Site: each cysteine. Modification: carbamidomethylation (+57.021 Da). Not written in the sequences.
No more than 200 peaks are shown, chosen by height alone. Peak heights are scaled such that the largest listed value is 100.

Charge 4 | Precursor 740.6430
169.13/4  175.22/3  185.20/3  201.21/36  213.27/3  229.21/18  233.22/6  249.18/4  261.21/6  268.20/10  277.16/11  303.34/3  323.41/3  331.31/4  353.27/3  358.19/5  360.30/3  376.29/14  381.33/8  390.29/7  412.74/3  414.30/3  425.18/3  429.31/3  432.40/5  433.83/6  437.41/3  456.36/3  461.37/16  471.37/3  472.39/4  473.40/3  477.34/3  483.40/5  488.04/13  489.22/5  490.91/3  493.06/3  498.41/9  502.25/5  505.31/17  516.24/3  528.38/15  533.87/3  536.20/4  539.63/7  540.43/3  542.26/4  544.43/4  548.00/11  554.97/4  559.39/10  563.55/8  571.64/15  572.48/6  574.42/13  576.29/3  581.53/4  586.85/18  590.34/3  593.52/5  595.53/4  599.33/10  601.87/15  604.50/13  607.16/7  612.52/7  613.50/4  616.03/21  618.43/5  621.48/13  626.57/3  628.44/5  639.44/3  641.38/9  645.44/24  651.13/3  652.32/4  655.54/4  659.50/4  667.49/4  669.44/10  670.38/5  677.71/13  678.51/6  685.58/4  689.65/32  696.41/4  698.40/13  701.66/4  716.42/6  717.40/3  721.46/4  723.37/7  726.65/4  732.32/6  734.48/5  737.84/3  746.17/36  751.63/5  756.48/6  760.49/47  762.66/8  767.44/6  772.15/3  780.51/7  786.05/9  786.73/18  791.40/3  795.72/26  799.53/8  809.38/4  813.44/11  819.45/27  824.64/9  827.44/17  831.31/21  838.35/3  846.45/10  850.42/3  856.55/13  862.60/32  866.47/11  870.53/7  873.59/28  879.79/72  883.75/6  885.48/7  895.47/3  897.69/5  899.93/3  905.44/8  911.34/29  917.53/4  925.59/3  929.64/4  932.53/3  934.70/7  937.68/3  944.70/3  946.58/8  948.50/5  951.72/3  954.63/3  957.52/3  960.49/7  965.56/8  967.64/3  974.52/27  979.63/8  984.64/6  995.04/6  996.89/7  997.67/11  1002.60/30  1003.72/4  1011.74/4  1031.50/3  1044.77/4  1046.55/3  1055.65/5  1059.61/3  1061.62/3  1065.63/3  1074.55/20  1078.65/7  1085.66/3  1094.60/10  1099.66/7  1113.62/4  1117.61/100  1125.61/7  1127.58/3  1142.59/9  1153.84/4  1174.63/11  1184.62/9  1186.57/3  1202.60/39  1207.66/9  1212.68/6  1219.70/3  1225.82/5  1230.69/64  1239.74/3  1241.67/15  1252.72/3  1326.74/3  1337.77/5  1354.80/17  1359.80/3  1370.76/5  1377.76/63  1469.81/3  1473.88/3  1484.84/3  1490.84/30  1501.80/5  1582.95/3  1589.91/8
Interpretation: DLFEVARENQPAVLFIDEIDAIASKR (very high)
Elemental formula: C132H211N35O42 | Monoisotopic mass: 2958.5451 Da | Precursor mass error: -0.7 ppm | Explained intensity: 52% | Bond coverage: 20 of 25 | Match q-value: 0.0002 | Precursor neutral mass: 2958.543 Da | Order not fixed by the main ion series: D1-L2, V5-E8, P11-A12
Marked peaks: y1 175.22 | y2 303.34 | y3 390.29 | y4 461.37 | y5 574.42 | y6 645.44 | y7 760.49 | y8 873.59 | y9 1002.60 | y10 1117.61 | y10++ 559.39 | y11 1230.69 | y11++ 616.03 | y12 1377.76 | y12++ 689.65 | y13 1490.84 | y13++ 746.17 | y14 1589.91 | y14++ 795.72 | y16++ 879.79 | y16+++ 586.85 | y22+++ 819.45 | y23+++ 862.60 | y24+++ 911.34 | b2 229.21 | b3 376.29 | b4 505.31 | b8 960.49 | b9 1074.55 | b10 1202.60 | b10++ 601.87 | b12 1370.76 | b13 1469.81 | b17++ 979.63 | y11-H2O 1212.68 | y12-H2O 1359.80 | b3-H2O 358.19 | b7-H2O 813.44 | a2 201.21 | a10 1174.63 | y8-NH3 or b15-H2O++ 856.55 | b10-H2O or b21-H2O++ 1184.62 | y9 isotope 1003.72

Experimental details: Experimental condition: run type: fraction series; organism: Candidatus Nanohaloarchaeum antarcticus with Halorubrum lacusprofundi (enrichment co-culture); material: cells (whole cell protein extract); extract: SDS-PAGE gel slice, in-gel trypsin digest; fraction: gel slice below 52 kDa. Digested with trypsin. Instrument | Orbitrap Fusion Lumos. Fragment tolerance: 0.5 m/z.